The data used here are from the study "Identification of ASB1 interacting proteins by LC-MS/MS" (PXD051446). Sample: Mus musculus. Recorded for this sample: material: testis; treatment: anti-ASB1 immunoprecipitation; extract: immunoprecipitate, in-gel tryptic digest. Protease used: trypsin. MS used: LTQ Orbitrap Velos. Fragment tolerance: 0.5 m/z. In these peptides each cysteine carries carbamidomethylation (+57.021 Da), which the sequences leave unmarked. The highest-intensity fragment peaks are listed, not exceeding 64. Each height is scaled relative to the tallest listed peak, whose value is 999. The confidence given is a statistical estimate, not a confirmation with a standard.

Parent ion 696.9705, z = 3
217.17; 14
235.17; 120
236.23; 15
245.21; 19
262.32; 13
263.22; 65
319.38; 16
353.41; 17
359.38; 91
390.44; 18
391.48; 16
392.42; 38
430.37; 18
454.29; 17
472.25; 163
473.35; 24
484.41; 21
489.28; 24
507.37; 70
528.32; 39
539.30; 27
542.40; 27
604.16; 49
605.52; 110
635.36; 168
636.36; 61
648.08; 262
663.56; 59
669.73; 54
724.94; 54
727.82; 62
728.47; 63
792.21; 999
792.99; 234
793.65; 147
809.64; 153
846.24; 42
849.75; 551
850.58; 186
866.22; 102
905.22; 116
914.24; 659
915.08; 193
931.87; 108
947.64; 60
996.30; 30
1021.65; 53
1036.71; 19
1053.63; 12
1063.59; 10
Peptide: DFEDPFERCEEYLSPR [firm]
Modifications: only the fixed ones
Chemical formula: C91H129N23O32S
Mass error: +0.1 ppm
Share of listed intensity explained: 66%
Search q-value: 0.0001
Protein: Spermatogenesis-associated protein 6 (Spata6, Q3U6K5)
Observed mass: 2087.890 Da
Explained peaks: y_3 (359.38), y_4 (472.25), y_5 (635.36), y_8 (1053.63), y_9(2+) (605.52), y_12(2+) (792.21), y_13(2+) (849.75), y_14(2+) (914.24), b_2 (263.22), b_3 (392.42), b_4 (507.37), b_10(2+) (663.56), b_11(2+) (727.82), b_12(2+) (809.64), b_13(2+) (866.22), y_14-18(2+) (905.22), b_4-18 (489.28), a_2 (235.17), y_4 13C (473.35), y_5 13C (636.36)